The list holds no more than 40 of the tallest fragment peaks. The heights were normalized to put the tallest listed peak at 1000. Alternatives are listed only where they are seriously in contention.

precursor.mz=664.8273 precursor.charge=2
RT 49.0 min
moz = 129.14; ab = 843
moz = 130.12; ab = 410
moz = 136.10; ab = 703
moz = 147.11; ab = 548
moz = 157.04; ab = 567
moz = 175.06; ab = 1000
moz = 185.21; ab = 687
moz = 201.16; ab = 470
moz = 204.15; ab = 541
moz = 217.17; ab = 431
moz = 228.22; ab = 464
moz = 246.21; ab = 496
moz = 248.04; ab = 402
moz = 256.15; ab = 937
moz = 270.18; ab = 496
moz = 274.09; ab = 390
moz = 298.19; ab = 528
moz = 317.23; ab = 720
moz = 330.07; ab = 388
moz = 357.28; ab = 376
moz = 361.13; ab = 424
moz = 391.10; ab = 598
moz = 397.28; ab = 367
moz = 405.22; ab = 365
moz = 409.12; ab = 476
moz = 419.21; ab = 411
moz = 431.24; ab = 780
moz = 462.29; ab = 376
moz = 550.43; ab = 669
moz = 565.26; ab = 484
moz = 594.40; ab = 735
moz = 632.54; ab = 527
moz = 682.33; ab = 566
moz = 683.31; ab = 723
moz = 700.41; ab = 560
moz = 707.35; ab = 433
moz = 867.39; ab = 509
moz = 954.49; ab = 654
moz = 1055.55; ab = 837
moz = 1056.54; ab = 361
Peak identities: 204.15 [y2], 317.23 [y3], 431.24 [y4], 594.40 [y5], 707.35 [y6], 867.39 [y7], 954.49 [y8], 1055.55 [y9], 175.06 [b2], 274.09 [b3], 462.29 [b5], 129.14 [y1-H2O], 157.04 [b2-H2O], 256.15 [b3-H2O], 246.21 [a3], 147.11 [y1 or a2], 136.10 [imm(Y)], 1056.54 [y9 13C]
Candidate: SSVTSC(+57.02)LYNLGK
Conf.: almost certain, 99%
Competing matches: none found
Modifications: carbamidomethylation on C6
Elemental formula: C56H93N15O20S
Calculated monoisotopic mass: 1327.6442 Da
Precursor mass error: -3.1 ppm
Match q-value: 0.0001
Source protein: Protein O-mannosyl-transferase TMTC2 (TMTC2, Q8N394)
Location: 603-614
Measured neutral mass: 1327.640 Da

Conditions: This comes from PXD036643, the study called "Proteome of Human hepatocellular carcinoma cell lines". Material from Homo sapiens was analysed. Sample conditions: run type: fraction series; strain: HCCLM3; material: cultured cells; health: hepatocellular carcinoma; medium: DMEM with 10% fetal bovine serum; extract: whole-cell lysate tryptic peptides, high-pH reversed-phase fractionated; fraction: 5. The protease used was trypsin. Note that the data were acquired on Q Exactive HF with HCD fragmentation. Fragment tolerance: 0.5 m/z.